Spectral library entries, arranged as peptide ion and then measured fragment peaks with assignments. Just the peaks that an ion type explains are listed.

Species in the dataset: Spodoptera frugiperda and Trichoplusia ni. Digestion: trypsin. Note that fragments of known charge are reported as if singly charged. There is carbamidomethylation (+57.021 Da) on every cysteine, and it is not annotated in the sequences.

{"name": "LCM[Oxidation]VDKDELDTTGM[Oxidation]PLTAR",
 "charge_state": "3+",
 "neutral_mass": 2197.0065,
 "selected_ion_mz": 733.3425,
 "data": [[175.120, 4, "y_1"], [246.156, 5, "y_2"], [274.122, 22, "b_2"], [279.174, 6, "y_5^2"], [347.203, 11, "y_3"], [421.162, 6, "b_3"], [520.228, 5, "b_4"], [557.341, 100, "y_5"], [635.259, 5, "b_5"], [640.378, 4, "y_6-64"], [697.403, 30, "y_7-64"], [761.401, 38, "y_7"], [798.446, 16, "y_8-64"], [862.445, 21, "y_8"], [1007.408, 13, "b_8"], [1014.518, 14, "y_10-64"], [1078.508, 7, "y_10"]]}
ID confidence: 99%

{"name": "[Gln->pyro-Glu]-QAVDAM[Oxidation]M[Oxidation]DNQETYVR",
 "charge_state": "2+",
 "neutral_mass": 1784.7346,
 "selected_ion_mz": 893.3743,
 "data": [[175.119, 65, "y_1"], [215.102, 10, "internal VD"], [274.188, 39, "y_2"], [282.144, 15, "b_3"], [397.171, 86, "b_4"], [437.255, 43, "y_3"], [468.210, 50, "b_5"], [538.301, 48, "y_4"], [615.242, 16, "b_6"], [667.340, 20, "y_5"], [795.402, 36, "y_6"], [909.446, 70, "y_7"], [1024.469, 100, "y_8"], [1107.505, 64, "y_9-64"], [1171.509, 40, "y_9"]]}
ID confidence: 99%